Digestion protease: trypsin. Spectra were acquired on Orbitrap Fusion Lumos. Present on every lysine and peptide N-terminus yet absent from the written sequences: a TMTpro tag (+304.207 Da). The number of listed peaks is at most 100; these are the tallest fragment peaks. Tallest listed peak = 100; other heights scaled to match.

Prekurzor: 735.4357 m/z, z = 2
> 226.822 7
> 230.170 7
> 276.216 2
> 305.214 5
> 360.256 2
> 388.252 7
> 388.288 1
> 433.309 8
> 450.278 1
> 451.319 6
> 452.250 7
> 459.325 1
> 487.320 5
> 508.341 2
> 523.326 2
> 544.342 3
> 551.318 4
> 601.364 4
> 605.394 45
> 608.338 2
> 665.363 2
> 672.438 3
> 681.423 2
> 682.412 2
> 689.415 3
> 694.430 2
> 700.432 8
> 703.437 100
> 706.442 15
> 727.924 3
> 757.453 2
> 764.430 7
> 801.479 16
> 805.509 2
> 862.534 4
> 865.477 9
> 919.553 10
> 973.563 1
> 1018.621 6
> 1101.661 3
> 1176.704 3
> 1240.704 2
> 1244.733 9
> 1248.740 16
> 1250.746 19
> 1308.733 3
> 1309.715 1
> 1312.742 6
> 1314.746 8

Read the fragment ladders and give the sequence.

The neutral mass calculated from the precursor m/z 735.4357 and charge 2+ is 1468.857 Da.

y series, read from the C-terminus, starting from water plus a proton (19.018):
y1 451.319: +432.301 = K(+304.21)
y2 508.341: +57.022 = G
y3 605.394: +97.053 = P
y4 706.442: +101.048 = T
y5 805.509: +99.067 = V
y6 862.534: +57.025 = G
y7 919.553: +57.019 = G
y8 1018.621: +99.068 = V
How far from the last y ion to MH+? 451.24 = M(+15.99) with the terminal +304.21

Take a proton (1.007) as the start and read the b series from the N-terminus:
b1 452.250: +451.243 = M(+15.99) with the terminal +304.21
b2 551.318: +99.068 = V
b3 608.338: +57.020 = G
b4 665.363: +57.025 = G
b5 764.430: +99.067 = V
b6 865.477: +101.047 = T
Subtract the last b ion from the whole peptide (MH+, less water): 586.38 = a stretch that the mass alone does not identify

Match = M(ox)VGGVTPGK, mass (calc.) = 1468.857 Da.

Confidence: 0.99
Ions assigned: 703.437 precursor-CH4SO(2+), 605.394 y3, 801.479 b6-CH4SO, 706.442 y4, 919.553 y7, 865.477 b6, 700.432 b5-CH4SO, 433.309 y1-H2O, 764.430 b5, 452.250 b1, 451.319 y1, 1018.621 y8, 305.214 whole tag, 487.320 b2-CH4SO, 551.318 b2, 601.364 b4-CH4SO, 862.534 y6, 689.415 y4-NH3, 544.342 b3-CH4SO, 508.341 y2, 805.509 y5, 665.363 b4, 608.338 b3, 523.326 a2